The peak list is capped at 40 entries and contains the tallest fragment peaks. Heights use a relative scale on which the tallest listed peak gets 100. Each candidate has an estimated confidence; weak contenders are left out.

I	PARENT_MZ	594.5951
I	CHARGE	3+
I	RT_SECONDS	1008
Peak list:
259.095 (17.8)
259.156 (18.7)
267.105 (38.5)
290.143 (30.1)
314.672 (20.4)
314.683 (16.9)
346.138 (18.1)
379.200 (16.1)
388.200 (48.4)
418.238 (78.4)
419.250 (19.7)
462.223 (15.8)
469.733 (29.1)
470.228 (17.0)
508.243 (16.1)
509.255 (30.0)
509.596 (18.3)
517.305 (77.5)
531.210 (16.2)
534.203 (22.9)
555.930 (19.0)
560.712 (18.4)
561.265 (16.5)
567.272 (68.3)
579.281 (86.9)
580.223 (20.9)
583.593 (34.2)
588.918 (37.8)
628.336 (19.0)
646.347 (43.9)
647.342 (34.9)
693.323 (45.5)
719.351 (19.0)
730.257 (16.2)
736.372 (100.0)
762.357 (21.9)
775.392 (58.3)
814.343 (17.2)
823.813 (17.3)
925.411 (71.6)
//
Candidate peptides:
- HELQANC[Trioxidation]YEEVKDR 90%
Formula: C72H112N22O29S; Calculated mass: 1780.7686 Da; Mass error: -2.9 ppm; Bonds covered: 10 of 13; Precursor neutral mass: 1780.763 Da; Residues the ladder does not order: H1-E2, L3-Q4, D13-R14
Annotation: 290.143 [y2 +DR], 418.238 [y3 +K], 517.305 [y4 +V], 259.156 [y4++], 646.347 [y5 +E], 775.392 [y6 +E], 388.200 [y6++], 469.733 [y7++ +Y], 267.105 [b2 +HE], 508.243 [b4 +LQ], 579.281 [b5 +A], 693.323 [b6 +N], 628.336 [y5-H2O], 314.672 [y5-H2O++], 379.200 [y6-H2O++], 814.343 [y13-NH3++], 561.265 [b5-H2O], 588.918 [precursor-NH3+++]

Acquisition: Sample: Homo sapiens. Sample details: material: esophagogastric junction tissue. Enzymatic digestion was performed using trypsin. Acquisition instrument: autoflex.